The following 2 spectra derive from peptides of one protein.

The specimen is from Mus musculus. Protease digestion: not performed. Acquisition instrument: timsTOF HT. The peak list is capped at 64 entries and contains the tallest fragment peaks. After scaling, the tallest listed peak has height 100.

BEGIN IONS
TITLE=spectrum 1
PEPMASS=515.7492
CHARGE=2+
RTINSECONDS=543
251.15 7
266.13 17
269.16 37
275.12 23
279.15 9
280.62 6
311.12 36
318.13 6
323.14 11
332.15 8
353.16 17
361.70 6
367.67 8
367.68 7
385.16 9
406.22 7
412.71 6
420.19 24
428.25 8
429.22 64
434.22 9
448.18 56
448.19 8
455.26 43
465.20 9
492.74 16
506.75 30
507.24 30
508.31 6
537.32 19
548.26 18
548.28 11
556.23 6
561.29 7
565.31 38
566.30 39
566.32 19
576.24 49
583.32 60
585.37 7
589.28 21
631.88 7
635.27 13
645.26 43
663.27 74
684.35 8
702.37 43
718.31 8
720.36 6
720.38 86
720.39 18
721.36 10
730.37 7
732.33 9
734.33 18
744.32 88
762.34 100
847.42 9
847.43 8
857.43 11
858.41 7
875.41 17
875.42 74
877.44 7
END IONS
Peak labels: internal HQ (266.13) | y2 (269.16) | internal HH (275.12) | b2 (311.12) | b5-H2O^2+ (323.14) | internal HQS (353.16) | a3 (420.19) | internal QSVL (428.25) | y7^2+ (429.22) | b3 (448.18) | y4 (455.26) | p-H2O^2+ (506.75) | p-NH3^2+ (507.24) | y5-H2O (565.31) | y5-NH3 (566.30) | b4 (576.24) | y5 (583.32) | a5 (635.27) | b5-H2O (645.26) | b5 (663.27) | y6-H2O (702.37) | y6 (720.38) | b6-H2O (744.32) | b6 (762.34) | a7 (847.43) | y7 (857.43) | b7-NH3 (858.41) | b7 (875.42)
Interpretation: (+42.01)-MHHQSVLH
Reliability: very strong

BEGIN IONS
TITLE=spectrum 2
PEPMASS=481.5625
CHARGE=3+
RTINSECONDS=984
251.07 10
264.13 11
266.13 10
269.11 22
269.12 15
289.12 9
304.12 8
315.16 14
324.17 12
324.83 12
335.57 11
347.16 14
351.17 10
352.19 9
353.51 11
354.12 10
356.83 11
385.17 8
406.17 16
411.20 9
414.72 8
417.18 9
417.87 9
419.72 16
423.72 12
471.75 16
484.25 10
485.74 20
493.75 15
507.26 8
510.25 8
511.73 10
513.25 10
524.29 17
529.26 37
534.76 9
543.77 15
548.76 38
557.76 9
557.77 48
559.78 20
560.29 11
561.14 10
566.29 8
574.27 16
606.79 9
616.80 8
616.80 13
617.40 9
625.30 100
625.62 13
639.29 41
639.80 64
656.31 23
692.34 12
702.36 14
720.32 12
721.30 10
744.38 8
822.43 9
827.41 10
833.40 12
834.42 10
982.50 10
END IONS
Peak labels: b2 (269.11) | internal QSV (315.16) | b3 (406.17) | b8^2+ (485.74) | y9-H2O^2+ (510.25) | b9^2+ (529.26) | b10-H2O^2+ (548.76) | b10^2+ (557.76) | b11^2+ (639.29) | y11^2+ (656.31) | b6 (720.32) | y7 (822.43) | b7 (833.40)
Interpretation: MHHQSVLHSGYF
Reliability: very strong

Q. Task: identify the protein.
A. Delta-aminolevulinic acid dehydratase (Alad, P10518).

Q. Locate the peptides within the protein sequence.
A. MHHQSVLH (1-8), MHHQSVLHSGYF (1-12).

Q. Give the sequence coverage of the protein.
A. A total of 12 of 330 residues (4%).